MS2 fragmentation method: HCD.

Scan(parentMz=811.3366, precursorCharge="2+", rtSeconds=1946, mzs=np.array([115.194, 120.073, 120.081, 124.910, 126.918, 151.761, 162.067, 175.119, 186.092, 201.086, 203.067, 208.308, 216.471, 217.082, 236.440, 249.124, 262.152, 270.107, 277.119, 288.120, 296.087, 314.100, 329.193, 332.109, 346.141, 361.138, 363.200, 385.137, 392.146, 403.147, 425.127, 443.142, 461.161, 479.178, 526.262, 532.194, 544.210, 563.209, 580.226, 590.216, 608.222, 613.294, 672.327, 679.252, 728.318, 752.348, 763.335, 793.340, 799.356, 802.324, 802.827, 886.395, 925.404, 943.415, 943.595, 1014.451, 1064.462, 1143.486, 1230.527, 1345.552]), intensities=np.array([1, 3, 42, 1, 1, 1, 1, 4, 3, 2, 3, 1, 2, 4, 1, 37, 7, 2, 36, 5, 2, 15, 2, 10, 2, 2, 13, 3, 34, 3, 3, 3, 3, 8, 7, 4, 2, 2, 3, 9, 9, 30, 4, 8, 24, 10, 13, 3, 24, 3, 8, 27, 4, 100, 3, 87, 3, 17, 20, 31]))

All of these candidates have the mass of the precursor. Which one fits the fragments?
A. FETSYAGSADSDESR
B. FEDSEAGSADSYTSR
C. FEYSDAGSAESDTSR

B, that is, FEDSEAGSADSYTSR. b and y ions that find a matching peak: 4 for A, 18 for B and 5 for C.

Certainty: 0.99
Peak assignments: 120.081 -> Imm-F, 175.119 -> y(1), 201.086 -> int EA, 203.067 -> int DS, 217.082 -> int SE, 249.124 -> a(2), 262.152 -> y(2), 270.107 -> int SEA-H2O, 277.119 -> b(2), 288.120 -> int SEA, 314.100 -> int EDS-H2O, 332.109 -> int EDS, 361.138 -> int SADS, 363.200 -> y(3), 392.146 -> b(3), 403.147 -> int DSEA, 479.178 -> b(4), 526.262 -> y(4), 580.226 -> a(5), 590.216 -> b(5)-H2O, 608.222 -> b(5), 613.294 -> y(5), 679.252 -> b(6), 728.318 -> y(6), 799.356 -> y(7), 802.324 -> prec-H2O++, 802.827 -> prec-NH3++, 886.395 -> y(8), 925.404 -> y(9)-H2O, 943.415 -> y(9), 1014.451 -> y(10), 1143.486 -> y(11), 1230.527 -> y(12), 1345.552 -> y(13)